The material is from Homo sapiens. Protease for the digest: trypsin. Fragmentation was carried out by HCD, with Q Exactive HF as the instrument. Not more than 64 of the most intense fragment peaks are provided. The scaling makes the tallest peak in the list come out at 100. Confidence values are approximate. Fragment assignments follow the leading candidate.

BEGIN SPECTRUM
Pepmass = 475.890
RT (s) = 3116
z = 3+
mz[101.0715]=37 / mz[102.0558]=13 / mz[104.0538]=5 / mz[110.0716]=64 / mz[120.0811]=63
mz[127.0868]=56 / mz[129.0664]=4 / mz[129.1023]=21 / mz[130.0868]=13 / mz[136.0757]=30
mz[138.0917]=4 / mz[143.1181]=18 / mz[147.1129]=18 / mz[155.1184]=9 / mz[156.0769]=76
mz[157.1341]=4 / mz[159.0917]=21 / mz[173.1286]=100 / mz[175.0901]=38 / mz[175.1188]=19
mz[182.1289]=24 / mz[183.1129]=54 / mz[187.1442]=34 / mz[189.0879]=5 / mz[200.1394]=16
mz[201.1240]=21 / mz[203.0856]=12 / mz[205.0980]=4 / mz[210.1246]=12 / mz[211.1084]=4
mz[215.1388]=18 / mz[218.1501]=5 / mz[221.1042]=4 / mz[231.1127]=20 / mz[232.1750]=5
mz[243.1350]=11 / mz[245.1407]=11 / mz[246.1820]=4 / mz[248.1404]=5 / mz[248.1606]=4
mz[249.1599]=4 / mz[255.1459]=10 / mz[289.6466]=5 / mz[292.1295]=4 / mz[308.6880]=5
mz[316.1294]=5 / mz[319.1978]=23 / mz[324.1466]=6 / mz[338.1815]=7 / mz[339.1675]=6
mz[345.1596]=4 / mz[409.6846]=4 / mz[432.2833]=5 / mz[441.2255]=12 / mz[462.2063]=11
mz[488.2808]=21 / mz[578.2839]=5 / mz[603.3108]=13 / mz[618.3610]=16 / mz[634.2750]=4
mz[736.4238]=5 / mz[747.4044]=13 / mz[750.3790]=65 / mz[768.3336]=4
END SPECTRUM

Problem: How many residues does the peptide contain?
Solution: The peptide has 11 residues.

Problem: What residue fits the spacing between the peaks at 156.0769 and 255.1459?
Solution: Between the peaks lies a gap of 99.0690, matching valine (V), for which the residue mass is 99.0684.

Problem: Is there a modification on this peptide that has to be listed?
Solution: The answer is no.

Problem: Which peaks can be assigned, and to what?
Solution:
156.0769: y1
255.1459: y2
441.2255: y3
578.2839: y4
289.6466: y4 2+
462.2063: y7 2+
345.1596: y5-H2O 2+
409.6846: y6-H2O 2+
210.1246: b2-H2O
211.1084: b2-NH3
338.1815: b3-H2O
339.1675: b3-NH3
101.0715: a1
200.1394: a2
102.0558: immonium E
110.0716: immonium H
120.0811: immonium F
159.0917: immonium W

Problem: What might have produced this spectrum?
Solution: QVQFSEEHWVH
Est. probability: 99%
Other contenders: none in contention

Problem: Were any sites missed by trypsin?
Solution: Missed sites: 0.

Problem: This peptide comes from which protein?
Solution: Basement membrane-specific heparan sulfate proteoglycan core protein (HSPG2, P98160), residues 661 to 671.

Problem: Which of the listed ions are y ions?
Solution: y1, y2, y3, y4 and y7.